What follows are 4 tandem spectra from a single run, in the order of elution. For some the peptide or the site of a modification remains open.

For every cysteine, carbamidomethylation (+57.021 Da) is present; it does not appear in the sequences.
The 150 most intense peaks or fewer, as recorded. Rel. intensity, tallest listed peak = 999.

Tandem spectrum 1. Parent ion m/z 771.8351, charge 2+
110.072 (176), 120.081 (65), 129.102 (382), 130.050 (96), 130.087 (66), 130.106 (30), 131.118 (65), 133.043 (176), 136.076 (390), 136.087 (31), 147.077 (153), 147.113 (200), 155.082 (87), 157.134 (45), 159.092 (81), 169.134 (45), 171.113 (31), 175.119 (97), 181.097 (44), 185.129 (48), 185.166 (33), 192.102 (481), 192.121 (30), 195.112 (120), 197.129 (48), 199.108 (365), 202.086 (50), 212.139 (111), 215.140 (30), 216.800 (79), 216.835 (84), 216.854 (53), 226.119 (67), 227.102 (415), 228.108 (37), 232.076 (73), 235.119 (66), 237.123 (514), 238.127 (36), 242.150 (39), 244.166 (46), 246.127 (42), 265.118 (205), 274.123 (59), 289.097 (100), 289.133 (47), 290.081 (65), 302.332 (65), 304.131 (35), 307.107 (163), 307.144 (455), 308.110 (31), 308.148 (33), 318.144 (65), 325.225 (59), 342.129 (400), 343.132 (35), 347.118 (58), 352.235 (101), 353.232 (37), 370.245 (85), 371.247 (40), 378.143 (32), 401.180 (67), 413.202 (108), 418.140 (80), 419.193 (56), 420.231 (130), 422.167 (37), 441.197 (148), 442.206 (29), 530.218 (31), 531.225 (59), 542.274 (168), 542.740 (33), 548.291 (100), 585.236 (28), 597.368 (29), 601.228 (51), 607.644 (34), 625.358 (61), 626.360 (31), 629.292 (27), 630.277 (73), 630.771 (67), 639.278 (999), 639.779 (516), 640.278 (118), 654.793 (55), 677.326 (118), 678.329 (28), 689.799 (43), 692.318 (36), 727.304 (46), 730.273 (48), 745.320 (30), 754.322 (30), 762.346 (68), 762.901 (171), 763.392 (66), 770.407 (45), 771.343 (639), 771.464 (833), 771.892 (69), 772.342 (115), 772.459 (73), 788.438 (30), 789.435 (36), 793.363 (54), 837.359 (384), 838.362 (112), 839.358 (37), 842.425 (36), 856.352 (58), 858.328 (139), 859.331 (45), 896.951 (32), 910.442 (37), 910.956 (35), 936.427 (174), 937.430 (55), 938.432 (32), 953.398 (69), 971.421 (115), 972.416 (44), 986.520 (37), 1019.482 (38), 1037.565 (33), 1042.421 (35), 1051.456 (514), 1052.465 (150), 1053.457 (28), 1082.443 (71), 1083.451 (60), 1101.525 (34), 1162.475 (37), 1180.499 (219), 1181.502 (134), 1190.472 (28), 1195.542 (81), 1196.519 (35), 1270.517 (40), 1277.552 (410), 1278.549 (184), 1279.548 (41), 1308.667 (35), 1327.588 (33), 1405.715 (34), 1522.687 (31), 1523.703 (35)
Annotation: no ion series assigned
Sequence: unidentified
Several fragments fit a peptide of similar m/z: YTPEDVCEQICK, 2+, precursor 771.33. Ions: y1 147.113, b2 265.118, y2 307.144, y3 420.231, y5 677.326, y6 837.359, y7 936.427, y8 1051.456, y9 1180.499, y10 1277.552

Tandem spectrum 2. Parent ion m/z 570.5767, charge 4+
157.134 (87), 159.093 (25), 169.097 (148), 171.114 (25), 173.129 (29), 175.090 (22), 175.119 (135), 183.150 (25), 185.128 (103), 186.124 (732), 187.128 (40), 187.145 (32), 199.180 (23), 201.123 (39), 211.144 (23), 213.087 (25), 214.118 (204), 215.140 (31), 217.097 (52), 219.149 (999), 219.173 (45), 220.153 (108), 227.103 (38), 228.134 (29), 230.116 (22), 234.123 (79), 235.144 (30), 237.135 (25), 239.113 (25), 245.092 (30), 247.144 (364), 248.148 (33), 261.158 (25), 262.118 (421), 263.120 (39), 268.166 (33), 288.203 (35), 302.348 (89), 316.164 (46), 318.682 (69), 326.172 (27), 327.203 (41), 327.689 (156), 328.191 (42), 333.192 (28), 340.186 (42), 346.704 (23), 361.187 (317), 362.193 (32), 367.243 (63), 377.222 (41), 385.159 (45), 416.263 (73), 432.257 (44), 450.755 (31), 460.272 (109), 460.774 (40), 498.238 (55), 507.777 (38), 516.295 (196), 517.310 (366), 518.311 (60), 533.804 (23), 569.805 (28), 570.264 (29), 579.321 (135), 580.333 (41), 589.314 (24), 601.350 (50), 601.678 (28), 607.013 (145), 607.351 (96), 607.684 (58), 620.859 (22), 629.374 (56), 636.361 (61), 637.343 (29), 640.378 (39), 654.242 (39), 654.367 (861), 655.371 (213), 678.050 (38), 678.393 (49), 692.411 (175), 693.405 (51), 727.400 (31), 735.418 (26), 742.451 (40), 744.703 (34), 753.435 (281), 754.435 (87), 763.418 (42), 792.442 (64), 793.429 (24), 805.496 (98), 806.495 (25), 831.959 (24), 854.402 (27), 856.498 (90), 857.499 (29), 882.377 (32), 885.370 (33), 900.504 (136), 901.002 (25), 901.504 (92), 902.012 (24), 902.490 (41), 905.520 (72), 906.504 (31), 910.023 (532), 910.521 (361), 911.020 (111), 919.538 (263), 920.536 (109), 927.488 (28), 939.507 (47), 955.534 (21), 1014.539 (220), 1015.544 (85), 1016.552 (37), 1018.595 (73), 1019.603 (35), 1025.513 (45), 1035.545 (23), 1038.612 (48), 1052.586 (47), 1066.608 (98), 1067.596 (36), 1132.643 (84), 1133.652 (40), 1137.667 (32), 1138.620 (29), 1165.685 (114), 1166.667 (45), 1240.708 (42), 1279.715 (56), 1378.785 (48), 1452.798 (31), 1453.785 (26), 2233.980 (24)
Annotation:
- y1 +R, 175.119
- y2 +L, 288.203
- y3 +Q, 416.263
- y4 +T, 517.310
- y5 +H, 654.367
- y5^2, 327.689
- y6 +V, 753.435
- y6^2, 377.222
- y7 +F, 900.504
- y7^2, 450.755
- y8 +N, 1014.539
- y8^2, 507.777
- y10 +II, 1240.708
- y10^2, 620.859
- y12 +PD, 1452.798
- y15^2 +PLR, 910.023
- y15^3, 607.013
- y17^3 +NV, 678.050
- b2 +VF, 247.144
- b3 +N, 361.187
- b12, 1378.785
- b18^2, 1052.586
- y5-H2O, 636.361
- y5-NH3, 637.343
- y5-H2O^2, 318.682
- y6-H2O, 735.418
- a2, 219.149
- a3, 333.192
- int(PL-CO), 183.150
- int(NV-CO), 186.124
- int(PL), 211.144
- int(PD), 213.087
- int(NV), 214.118
- int(IN), 228.134
- int(TQ), 230.116
- int(FN-CO), 234.123
- int(VH), 237.135
- int(HT), 239.113
- int(FN), 262.118
- int(PDI), 326.172
- int(PLR), 367.243
- int(PLRPD), 579.321
- int(PLRPDI), 692.411
- int(NV-CO) isotope, 187.128
- a2 isotope, 220.153
- b2 isotope, 248.148
- int(FN) isotope, 263.120
- y5^2 isotope, 328.191
- b3 isotope, 362.193
- y4 isotope, 518.311
- y15^3 isotope, 607.351
- y15^3 2nd isotope, 607.684
- y5 isotope, 655.371
- y6 isotope, 754.435
- y7 isotope, 901.504
- y15^2 isotope, 910.521
- y15^2 2nd isotope, 911.020
- y8 isotope, 1015.544
- y8 2nd isotope, 1016.552
Sequence: VFNVPLRPDIINFVHTQLR picked at isotope +1 (0.90)
Order not fixed by the main ion series: V1-F2, P5-R7, P8-D9

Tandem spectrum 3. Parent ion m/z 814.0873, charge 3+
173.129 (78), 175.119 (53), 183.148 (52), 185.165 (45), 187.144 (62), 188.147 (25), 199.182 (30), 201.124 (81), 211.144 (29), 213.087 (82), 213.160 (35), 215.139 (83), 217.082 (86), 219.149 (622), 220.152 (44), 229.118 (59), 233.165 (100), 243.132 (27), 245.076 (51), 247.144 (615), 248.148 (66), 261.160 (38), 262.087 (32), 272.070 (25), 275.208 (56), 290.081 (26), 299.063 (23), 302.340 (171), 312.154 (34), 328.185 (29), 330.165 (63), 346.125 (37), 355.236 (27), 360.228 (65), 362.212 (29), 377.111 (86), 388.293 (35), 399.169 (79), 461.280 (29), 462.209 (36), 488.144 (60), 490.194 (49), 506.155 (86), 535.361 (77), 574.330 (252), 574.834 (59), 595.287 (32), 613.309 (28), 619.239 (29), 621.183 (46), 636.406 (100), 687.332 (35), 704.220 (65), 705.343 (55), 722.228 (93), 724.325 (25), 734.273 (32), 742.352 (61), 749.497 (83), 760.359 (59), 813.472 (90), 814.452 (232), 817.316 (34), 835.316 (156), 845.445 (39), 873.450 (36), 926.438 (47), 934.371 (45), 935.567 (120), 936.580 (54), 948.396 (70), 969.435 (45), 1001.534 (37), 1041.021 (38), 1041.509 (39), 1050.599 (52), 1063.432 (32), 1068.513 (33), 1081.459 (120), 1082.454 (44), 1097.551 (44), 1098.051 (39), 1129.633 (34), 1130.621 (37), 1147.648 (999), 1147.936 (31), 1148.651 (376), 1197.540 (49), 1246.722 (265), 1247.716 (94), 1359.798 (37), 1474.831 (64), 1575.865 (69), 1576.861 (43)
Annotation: no ion series assigned
Sequence: unassigned

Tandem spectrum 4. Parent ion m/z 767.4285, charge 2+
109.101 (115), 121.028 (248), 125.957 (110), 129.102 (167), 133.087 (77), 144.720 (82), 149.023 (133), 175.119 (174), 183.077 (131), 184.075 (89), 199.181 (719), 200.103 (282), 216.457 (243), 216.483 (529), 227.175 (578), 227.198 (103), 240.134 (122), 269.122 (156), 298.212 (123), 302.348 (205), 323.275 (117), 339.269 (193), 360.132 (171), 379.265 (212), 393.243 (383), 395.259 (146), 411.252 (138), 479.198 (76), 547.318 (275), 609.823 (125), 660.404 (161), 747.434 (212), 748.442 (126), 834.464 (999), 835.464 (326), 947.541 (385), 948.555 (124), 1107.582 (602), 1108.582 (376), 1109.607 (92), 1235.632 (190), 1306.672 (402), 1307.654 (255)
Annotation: no ion series assigned
Sequence: no peptide assigned

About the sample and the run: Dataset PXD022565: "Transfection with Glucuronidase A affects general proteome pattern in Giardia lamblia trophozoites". The sample material stems from Giardia duodenalis assemblage B. The sample: strain: WBC6; material: trophozoites; genotype: wild type (untransfected); medium: modified TYI-S-33. Proteins were digested with trypsin. Instrument and fragmentation method: Q Exactive HF, HCD.